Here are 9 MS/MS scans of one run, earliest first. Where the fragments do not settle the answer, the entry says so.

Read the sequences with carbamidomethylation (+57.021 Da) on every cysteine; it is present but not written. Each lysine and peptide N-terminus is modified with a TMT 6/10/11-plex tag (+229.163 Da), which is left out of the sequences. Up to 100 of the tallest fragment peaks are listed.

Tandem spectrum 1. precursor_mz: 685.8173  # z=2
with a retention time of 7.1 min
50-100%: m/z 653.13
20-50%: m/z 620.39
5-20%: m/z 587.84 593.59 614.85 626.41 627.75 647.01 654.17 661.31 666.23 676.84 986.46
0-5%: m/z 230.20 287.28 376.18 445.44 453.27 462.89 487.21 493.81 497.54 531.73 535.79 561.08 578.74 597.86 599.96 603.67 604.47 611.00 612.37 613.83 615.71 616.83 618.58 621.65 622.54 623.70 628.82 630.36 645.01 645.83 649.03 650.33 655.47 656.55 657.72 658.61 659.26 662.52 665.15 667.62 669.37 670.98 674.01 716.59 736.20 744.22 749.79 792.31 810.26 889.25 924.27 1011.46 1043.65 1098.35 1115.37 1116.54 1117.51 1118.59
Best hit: GPPPS[Phospho]YGGSSR
Certainty: probable
Not ruled out: none
Modifications: phosphorylation on S5
Calculated monoisotopic mass: 1369.6230 Da
Cleavages seen: 2 of 10
Fragment ions: 287.28 is b1, 493.81 is y10-H3PO4++, 626.41 is y6, 676.84 is prec-H2O++, 792.31 is y8-H3PO4, 986.46 is y10-H3PO4, 1011.46 is b9-H3PO4

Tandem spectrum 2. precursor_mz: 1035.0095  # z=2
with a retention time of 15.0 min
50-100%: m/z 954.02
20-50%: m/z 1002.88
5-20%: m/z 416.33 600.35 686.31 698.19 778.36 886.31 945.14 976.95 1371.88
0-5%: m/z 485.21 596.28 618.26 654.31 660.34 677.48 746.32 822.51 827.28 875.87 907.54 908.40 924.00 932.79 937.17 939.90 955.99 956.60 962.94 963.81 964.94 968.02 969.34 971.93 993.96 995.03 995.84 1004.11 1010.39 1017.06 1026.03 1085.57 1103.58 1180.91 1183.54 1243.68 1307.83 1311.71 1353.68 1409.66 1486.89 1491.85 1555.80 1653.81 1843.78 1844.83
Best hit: ADS[Phospho]DGAKPEPVAM[Oxidation]AR
Certainty: probable
Not ruled out: none
Modifications: phosphorylation on S3 and oxidation on M13
Calculated monoisotopic mass: 2068.0066 Da
Cleavages seen: 4 of 14
Protein: Hepatoma-derived growth factor-related protein 2 (HDGFL2, Q7Z4V5)
Protein positions: 238-252
Fragment ions: 416.33 is b2, 485.21 is b3-H3PO4, 600.35 is b4-H3PO4, 660.34 is y6, 686.31 is y11++, 698.19 is b4, 778.36 is y13-H3PO4++, 827.28 is y13++, 886.31 is y8, 1085.57 is b7-H3PO4, 1183.54 is b7, 1311.71 is b9-H3PO4, 1371.88 is y11, 1409.66 is b9, 1555.80 is y13-H3PO4, 1653.81 is y13

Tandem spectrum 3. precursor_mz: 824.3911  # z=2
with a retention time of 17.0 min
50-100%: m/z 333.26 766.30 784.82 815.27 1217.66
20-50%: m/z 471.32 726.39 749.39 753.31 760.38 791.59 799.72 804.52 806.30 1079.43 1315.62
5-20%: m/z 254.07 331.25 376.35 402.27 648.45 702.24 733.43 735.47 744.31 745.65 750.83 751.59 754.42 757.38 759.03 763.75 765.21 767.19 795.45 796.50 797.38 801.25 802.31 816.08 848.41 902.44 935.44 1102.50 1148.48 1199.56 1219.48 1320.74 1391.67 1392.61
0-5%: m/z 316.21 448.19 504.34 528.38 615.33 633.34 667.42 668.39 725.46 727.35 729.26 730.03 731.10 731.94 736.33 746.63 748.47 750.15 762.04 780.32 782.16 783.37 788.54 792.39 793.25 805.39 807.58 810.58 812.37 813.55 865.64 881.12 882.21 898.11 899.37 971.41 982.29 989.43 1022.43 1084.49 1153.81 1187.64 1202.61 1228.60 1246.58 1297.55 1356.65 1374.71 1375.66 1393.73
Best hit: TAS[Phospho]GSSVTSLDGTR
Certainty: probable
Not ruled out: none
Modifications: phosphorylation on S3
Calculated monoisotopic mass: 1646.7715 Da
Cleavages seen: 10 of 13
Protein: Protein NDRG1 (NDRG1, Q92597)
Protein positions: 328-341
Fragment ions: 316.21 is y3-NH3, 331.25 is b1, 333.26 is y3, 402.27 is b2, 448.19 is y4, 471.32 is b3-H3PO4, 528.38 is b4-H3PO4, 615.33 is b5-H3PO4, 648.45 is y6, 702.24 is b6-H3PO4, 749.39 is y7, 801.25 is b7-H3PO4, 802.31 is b7-H3PO4 13C, 815.27 is prec-H2O++, 848.41 is y8, 899.37 is b7, 902.44 is b8-H3PO4, 935.44 is y9, 989.43 is b9-H3PO4, 1022.43 is y10, 1079.43 is y11, 1102.50 is b10-H3PO4, 1148.48 is y12-H3PO4, 1217.66 is b11-H3PO4, 1219.48 is y13-H3PO4, 1228.60 is y12-H2O, 1246.58 is y12, 1297.55 is b11-H2O, 1315.62 is b11

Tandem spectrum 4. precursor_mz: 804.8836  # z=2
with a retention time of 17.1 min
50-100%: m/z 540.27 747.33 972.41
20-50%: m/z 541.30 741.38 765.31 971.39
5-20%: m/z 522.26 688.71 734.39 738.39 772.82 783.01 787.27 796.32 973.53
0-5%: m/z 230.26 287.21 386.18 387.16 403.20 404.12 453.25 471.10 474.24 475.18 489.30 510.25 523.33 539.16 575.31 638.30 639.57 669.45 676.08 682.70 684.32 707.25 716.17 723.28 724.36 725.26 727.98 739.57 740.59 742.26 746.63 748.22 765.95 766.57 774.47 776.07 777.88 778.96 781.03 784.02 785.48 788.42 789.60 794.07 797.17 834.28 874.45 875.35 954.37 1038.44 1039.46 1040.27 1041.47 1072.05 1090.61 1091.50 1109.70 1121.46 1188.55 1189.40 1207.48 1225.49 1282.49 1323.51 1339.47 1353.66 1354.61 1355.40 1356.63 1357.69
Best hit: GPSS[Phospho]PPTTTAPMR
Certainty: probable
Not ruled out: none
Modifications: phosphorylation on S4
Calculated monoisotopic mass: 1607.7581 Da
Cleavages seen: 4 of 12
Protein: DNA helicase MCM9 (MCM9, Q9NXL9)
Protein positions: 1085-1097
Fragment ions: 287.21 is b1, 386.18 is y3-NH3, 403.20 is y3, 540.27 is b4-H3PO4, 541.30 is b4-H3PO4 13C, 734.39 is b6-H3PO4, 954.37 is y9-NH3, 971.39 is y9, 1207.48 is y11-H2O, 1225.49 is y11

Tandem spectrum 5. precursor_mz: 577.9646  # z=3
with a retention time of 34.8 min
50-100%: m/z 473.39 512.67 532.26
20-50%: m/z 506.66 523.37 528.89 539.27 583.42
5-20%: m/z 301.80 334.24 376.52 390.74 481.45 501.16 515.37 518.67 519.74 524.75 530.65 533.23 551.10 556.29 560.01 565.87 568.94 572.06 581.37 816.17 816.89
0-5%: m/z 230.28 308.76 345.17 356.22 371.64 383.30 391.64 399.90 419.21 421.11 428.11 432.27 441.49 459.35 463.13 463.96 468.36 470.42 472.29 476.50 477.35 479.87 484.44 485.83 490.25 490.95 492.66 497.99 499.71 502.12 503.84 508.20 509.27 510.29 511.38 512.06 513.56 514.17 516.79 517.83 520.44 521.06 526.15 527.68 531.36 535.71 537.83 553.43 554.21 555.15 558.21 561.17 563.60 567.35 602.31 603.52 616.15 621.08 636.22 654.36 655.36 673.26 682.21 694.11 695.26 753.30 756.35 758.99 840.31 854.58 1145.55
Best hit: DRPS[Phospho]LTVT[Phospho]PK
Certainty: secure
Not ruled out: none
Modifications: phosphorylation on S4 and phosphorylation on T8
Calculated monoisotopic mass: 1730.8775 Da
Cleavages seen: 5 of 9
Protein: Serine/threonine-protein kinase haspin (HASPIN, Q8TF76)
Protein positions: 90-99
Fragment ions: 334.24 is b4-H3PO4++, 376.52 is y1, 390.74 is b5-H3PO4++, 441.49 is b6-H3PO4++, 473.39 is y2, 481.45 is b6-H2O++, 490.25 is b6++, 490.95 is b7-H3PO4++, 518.67 is y7-H3PO4++, 556.29 is y3-H3PO4, 572.06 is prec-H2O+++, 654.36 is y3, 854.58 is y5

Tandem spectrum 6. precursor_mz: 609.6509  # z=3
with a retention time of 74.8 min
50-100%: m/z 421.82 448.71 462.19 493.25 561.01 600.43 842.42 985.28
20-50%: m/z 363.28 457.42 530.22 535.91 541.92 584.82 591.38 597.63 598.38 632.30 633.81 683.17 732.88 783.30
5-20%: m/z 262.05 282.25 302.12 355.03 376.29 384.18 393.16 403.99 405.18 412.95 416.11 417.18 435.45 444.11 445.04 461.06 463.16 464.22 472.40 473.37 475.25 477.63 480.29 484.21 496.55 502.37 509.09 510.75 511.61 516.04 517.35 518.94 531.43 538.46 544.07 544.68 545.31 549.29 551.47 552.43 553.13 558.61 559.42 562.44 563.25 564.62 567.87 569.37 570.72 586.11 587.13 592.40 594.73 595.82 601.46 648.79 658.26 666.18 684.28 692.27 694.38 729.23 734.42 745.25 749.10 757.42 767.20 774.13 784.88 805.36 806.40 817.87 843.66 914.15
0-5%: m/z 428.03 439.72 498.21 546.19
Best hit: SS[Phospho]TVTEAPIAVVTSR
Certainty: uncertain
Not ruled out: SSTVT[Phospho]EAPIAVVTSR [outside chance]; S[Phospho]STVTEAPIAVVTSR [outside chance]; SST[Phospho]VTEAPIAVVTSR [outside chance]
Protein: Serine/threonine-protein kinase Nek9 (NEK9, Q8TD19)
Protein positions: 331-345
Fragment ions for the first candidate: 262.05 is y2, 363.28 is y3, 421.82 is y8++, 444.11 is b7-H3PO4++ or y4-H2O, 457.42 is y9++, 462.19 is y4, 463.16 is y4 13C, 484.21 is b2, 493.25 is b7++, 541.92 is b8++, 561.01 is y5, 584.82 is b10-H3PO4++, 598.38 is b9++, 632.30 is y6, 633.81 is b10++, 666.18 is b4-H2O, 683.17 is b11++, 732.88 is b12++, 745.25 is y7, 783.30 is b13++, 842.42 is y8, 914.15 is b6, 985.28 is b7

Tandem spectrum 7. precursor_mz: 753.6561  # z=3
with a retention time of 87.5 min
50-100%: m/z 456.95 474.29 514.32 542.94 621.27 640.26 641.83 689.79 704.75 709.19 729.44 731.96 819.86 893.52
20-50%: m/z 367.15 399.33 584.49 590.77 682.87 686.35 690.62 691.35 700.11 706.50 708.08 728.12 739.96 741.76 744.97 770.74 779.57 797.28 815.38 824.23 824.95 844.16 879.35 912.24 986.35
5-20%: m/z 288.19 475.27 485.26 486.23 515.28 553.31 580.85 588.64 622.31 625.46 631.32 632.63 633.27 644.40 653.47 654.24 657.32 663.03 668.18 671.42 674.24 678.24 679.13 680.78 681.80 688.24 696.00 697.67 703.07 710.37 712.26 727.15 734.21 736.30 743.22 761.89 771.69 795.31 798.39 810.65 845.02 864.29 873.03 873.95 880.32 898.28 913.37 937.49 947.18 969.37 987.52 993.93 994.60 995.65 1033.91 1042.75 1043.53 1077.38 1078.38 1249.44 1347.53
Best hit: HFPGEDGDT[Phospho]DEEFWIR
Certainty: secure
Not ruled out: none
Modifications: phosphorylation on T9
Calculated monoisotopic mass: 2257.9520 Da
Cleavages seen: 13 of 15
Protein: Chromatin remodeling regulator CECR2 (CECR2, Q9BXF3)
Protein positions: 538-553
Fragment ions: 288.19 is y2, 367.15 is b1, 399.33 is b5++, 456.95 is b6++, 474.29 is y3, 475.27 is y3 13C, 485.26 is b7++, 514.32 is b2, 515.28 is b2 13C, 542.94 is b8++, 584.49 is b9-H3PO4++, 621.27 is y4, 622.31 is y4 13C, 633.27 is b9++, 641.83 is b10-H3PO4++, 668.18 is b4, 674.24 is y10++, 706.50 is b11-H3PO4++, 731.96 is y11++, 770.74 is b12-H3PO4++, 797.28 is b5, 798.39 is b5 13C, 819.86 is b12++, 824.95 is y13++, 879.35 is y6, 880.32 is y6 13C, 893.52 is b13++, 912.24 is b6, 913.37 is b6 13C, 937.49 is b14-H3PO4++, 969.37 is b7, 986.35 is b14++, 993.93 is b15-H3PO4++, 1249.44 is y10-H3PO4, 1347.53 is y10

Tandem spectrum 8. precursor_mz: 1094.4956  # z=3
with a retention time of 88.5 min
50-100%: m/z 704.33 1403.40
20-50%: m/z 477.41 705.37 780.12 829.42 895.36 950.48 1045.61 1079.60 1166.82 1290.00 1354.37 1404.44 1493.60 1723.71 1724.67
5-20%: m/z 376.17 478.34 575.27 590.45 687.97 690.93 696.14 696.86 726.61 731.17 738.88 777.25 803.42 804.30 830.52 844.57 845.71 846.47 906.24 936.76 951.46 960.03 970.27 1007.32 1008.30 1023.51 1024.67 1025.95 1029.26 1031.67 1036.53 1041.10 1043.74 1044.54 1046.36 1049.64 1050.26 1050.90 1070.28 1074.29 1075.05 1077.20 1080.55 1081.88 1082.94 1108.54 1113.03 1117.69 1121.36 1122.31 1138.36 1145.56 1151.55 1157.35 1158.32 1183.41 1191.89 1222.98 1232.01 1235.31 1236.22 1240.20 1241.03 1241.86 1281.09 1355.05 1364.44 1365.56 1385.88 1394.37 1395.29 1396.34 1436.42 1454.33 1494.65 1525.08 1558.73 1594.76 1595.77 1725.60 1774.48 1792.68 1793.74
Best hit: DVMSDETNNEETES[Phospho]PSQEFVNITK
Certainty: favoured
Not ruled out: DVMSDETNNEETESPS[Phospho]QEFVNITK [outside chance]
Protein: Microtubule-associated protein 1B (MAP1B, P46821)
Protein positions: 1141-1164
Fragment ions for the first candidate: 376.17 is y1, 477.41 is y2, 478.34 is y2 13C, 575.27 is b3, 590.45 is y3, 704.33 is y4, 705.37 is y4 13C, 777.25 is b5, 780.12 is y11++, 803.42 is y5, 804.30 is y5 13C, 844.57 is y12++, 895.36 is y13++, 906.24 is b6, 936.76 is b14-H2O++, 950.48 is y6, 951.46 is y6 13C, 1007.32 is b7, 1008.30 is b7 13C, 1079.60 is y7, 1080.55 is y7 13C, 1117.69 is b18-H3PO4++, 1121.36 is b8, 1157.35 is b18-H2O++, 1166.82 is b18++, 1235.31 is b9, 1290.00 is b20++, 1354.37 is y21++ or b22-H3PO4++, 1364.44 is b10, 1365.56 is b10 13C, 1403.40 is b22++, 1493.60 is b11, 1494.65 is b11 13C, 1558.73 is y11, 1594.76 is b12, 1723.71 is b13, 1724.67 is b13 13C, 1792.68 is b14-H3PO4, 1793.74 is b14-H3PO4 13C

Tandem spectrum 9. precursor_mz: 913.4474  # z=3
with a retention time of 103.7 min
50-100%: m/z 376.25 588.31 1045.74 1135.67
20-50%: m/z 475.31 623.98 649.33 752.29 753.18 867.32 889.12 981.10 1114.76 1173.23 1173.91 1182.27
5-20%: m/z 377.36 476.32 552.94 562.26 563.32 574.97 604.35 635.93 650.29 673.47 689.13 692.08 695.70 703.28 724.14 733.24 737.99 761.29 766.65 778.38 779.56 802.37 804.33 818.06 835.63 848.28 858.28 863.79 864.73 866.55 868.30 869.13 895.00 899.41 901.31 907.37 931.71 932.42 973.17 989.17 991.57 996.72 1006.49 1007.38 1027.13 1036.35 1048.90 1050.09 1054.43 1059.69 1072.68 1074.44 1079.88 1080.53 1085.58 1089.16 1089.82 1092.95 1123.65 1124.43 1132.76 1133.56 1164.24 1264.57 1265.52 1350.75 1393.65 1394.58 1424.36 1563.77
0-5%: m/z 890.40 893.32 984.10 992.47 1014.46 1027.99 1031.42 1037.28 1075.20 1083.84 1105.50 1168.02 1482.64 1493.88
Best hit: RGS[Phospho]MSYLAAVEEEVEESSVK
Certainty: uncertain
Not ruled out: RGSMS[Phospho]YLAAVEEEVEESSVK [uncertain]; RGSMSY[Phospho]LAAVEEEVEESSVK [outside chance]
Protein: Nesprin-2 (SYNE2, Q8WXH0)
Protein positions: 4106-4125
Fragment ions for the first candidate: 376.25 is y1, 377.36 is y1 13C, 475.31 is y2, 476.32 is y2 13C, 552.94 is b7++, 562.26 is y3, 563.32 is y3 13C, 574.97 is b9-H3PO4++, 588.31 is b8++, 623.98 is b9++, 649.33 is y4, 650.29 is y4 13C, 673.47 is b10++, 737.99 is b11++ or y11-H2O++, 761.29 is y5-NH3, 778.38 is y5, 779.56 is y5 13C, 802.37 is b12++, 818.06 is y13++ or b13-H3PO4++, 867.32 is b13++ or b14-H3PO4++, 890.40 is y6-NH3, 893.32 is b6-H3PO4, 932.42 is b15-H3PO4++, 981.10 is b15++, 996.72 is b16-H3PO4++, 1006.49 is y7 or b7-H3PO4, 1045.74 is b16++, 1089.16 is b17++, 1123.65 is b18-H2O++, 1132.76 is b18++ or b19-H3PO4++, 1135.67 is y8, 1173.23 is b19-H2O++, 1182.27 is b19++, 1264.57 is y9, 1265.52 is y9 13C, 1393.65 is y10, 1394.58 is y10 13C, 1563.77 is y12

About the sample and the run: The sample was obtained from Homo sapiens. Nuclear/cytosolic fractionation; LysC/trypsin digestion, TMT labelling and pooling, Fe-NTA phosphopeptide enrichment, high-pH reversed-phase fractionation (6 fractions); nanoLC on Accucore150 C18, Orbitrap Fusion Lumos, SPS-MS3 TMT. Sample details: strain: HEK293T; material: cells; extract: phosphopeptide enrichment (Fe-NTA); fraction: 4. The protease used was trypsin. Instrument: Orbitrap Fusion Lumos, CID. Fragment tolerance: 0.5 m/z.